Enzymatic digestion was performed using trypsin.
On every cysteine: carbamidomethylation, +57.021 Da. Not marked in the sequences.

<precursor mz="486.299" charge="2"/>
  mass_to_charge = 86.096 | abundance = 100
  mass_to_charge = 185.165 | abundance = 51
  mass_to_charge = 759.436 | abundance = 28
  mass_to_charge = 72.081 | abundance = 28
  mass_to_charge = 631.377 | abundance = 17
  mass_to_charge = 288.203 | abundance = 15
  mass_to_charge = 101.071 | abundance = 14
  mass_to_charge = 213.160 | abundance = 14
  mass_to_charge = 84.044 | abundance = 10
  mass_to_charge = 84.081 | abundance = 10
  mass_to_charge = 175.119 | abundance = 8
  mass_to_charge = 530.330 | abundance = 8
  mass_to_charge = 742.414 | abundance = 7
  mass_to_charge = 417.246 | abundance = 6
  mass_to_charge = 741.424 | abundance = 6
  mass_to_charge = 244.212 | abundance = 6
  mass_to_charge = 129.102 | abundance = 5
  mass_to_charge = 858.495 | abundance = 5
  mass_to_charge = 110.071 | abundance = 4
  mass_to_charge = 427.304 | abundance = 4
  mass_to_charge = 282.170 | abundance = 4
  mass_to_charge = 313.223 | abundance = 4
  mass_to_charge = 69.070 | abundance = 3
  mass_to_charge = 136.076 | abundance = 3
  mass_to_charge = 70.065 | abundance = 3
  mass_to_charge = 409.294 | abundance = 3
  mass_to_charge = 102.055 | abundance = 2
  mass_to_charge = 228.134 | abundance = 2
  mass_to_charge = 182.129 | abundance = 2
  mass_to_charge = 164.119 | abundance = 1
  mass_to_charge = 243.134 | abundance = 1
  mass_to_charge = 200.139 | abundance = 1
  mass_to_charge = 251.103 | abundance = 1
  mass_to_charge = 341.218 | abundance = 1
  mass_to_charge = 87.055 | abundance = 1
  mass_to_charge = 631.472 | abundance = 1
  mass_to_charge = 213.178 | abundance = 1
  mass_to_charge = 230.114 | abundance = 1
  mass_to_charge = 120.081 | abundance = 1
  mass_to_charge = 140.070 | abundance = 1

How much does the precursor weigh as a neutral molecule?
Using (m/z − 1.00728) × 2, the mass is 970.583 Da.

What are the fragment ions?
V immonium: 72.081
E-H2O immonium: 84.044
L/I immonium: 86.096
Q immonium: 101.071
E immonium: 102.055
y1: 175.119
a2: 185.165
VQ-CO internal: 200.139
b2: 213.160
VQ internal: 228.134
QT internal: 230.114
LE internal: 243.134
y2: 288.203
a3: 313.223
b3: 341.218
y3: 417.246
y4: 530.330
y5: 631.377
y6-H2O: 741.424
y6-NH3: 742.414
y6: 759.436

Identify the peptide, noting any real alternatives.
IVQTLELR, secure, 99%

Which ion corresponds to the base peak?
The ion at m/z 86.096 is L/I immonium, corresponding to the immonium ion of leucine or isoleucine.

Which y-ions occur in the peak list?
y1, y2, y3, y4, y5 and y6.